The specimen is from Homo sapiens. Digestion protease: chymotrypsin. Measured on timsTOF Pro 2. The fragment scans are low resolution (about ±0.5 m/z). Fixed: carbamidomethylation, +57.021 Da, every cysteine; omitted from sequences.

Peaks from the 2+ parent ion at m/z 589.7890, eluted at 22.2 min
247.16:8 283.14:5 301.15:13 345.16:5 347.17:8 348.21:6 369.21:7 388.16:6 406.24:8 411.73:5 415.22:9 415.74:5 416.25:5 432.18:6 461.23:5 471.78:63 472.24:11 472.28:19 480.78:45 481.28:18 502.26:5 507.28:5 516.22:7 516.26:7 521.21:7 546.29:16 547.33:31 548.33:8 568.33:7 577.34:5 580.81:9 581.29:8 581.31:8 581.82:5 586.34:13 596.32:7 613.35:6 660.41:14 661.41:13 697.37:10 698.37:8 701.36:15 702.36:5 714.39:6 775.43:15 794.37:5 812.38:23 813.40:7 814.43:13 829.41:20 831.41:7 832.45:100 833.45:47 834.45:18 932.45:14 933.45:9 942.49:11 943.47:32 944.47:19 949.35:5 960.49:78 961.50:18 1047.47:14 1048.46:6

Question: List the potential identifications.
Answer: SMQGDLKATDL
Match confidence: 0.99
Alternatives: none found

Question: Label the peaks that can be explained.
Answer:
y(2): 247.16
b(3): 347.17
y(3): 348.21
y(9)-H2O(2+): 471.78
y(9)(2+): 480.78
b(5)-NH3: 502.26
y(10)(2+): 546.29
y(5): 547.33
y(5)+i: 548.33
precursor-H2O(2+): 580.81
y(6): 660.41
y(7): 775.43
y(8)-H2O or b(8)-NH3: 814.43
b(8): 831.41
y(8): 832.45
y(8)+i: 833.45
b(9): 932.45
b(9)+i: 933.45
y(9)-H2O: 942.49
y(9)-NH3: 943.47
y(9)-NH3+i: 944.47
y(9): 960.49
y(9)+i: 961.50
b(10): 1047.47
b(10)+i: 1048.46